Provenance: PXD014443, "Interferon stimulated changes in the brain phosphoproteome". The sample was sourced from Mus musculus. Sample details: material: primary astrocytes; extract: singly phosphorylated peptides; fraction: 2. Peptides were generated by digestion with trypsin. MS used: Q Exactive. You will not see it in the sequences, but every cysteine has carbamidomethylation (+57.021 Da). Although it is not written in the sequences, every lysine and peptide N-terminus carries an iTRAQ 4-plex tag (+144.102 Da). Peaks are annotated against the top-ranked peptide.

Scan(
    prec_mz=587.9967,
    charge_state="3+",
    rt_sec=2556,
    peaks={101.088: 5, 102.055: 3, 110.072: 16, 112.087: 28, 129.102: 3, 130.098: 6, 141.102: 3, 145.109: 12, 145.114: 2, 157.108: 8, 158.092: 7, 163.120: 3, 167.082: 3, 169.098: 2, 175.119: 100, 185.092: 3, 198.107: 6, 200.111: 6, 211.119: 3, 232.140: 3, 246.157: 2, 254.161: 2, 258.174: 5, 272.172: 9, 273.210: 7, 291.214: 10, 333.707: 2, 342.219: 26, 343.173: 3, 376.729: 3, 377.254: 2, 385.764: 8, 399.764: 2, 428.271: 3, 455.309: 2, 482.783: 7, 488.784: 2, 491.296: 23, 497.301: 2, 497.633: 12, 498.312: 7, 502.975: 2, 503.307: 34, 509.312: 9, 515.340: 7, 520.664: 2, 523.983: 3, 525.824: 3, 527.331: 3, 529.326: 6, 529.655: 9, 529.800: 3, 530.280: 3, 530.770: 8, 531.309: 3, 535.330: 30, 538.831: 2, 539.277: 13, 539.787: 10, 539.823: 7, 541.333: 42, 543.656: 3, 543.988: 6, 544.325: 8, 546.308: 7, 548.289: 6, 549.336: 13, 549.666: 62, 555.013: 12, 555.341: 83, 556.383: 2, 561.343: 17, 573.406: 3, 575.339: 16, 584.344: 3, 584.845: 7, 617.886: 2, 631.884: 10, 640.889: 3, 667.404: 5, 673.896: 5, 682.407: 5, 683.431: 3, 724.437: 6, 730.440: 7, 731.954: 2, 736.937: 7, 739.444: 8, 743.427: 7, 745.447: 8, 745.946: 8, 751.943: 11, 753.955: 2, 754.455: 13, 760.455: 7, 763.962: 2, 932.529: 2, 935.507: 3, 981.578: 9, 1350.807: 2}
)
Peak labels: 175.12 (y1), 515.34 (y4), 258.17 (y4^2+), 683.43 (y6), 342.22 (y6^2+), 573.41 (b2), 399.76 (b5^2+), 428.27 (b6^2+), 157.11 (y1-18), 158.09 (y1-17), 498.31 (y4-17), 333.71 (y6-17^2+), 376.73 (y7-98^2+), 546.31 (y12-98^2+), 682.41 (y13-98^2+), 556.38 (b2-17), 981.58 (b8-98), 491.30 (b8-98^2+), 539.82 (b9-98^2+), 575.34 (b10-98^2+), 631.88 (b11-98^2+), 667.40 (b12-98^2+), 745.45 (b13-98^2+), 555.34 (parent-98^3+), 112.09 (R-17 immonium), 145.11 (whole tag), 745.95 (b13-98^2+ M+1)
Best candidate: RKPGAGGS(ph)PALARR
How sure: almost certain
Next best: none in contention
PTMs: phosphorylation on S8
Formula: C66[13C]6H129N26[15N]2O21P
Monoisotopic mass: 1760.9767 Da
Intensity explained: 42%
Bond coverage: 6 of 13
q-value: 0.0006
From protein: MAP7 domain-containing protein 1 (Map7d1, A2AJI0)
Position in protein: 394-407
Species: Mus musculus
Neutral mass: 1760.968 Da
Stretches of unproven order: R1-K2, P3-A5, G7-S8, P9-A10, L11-R13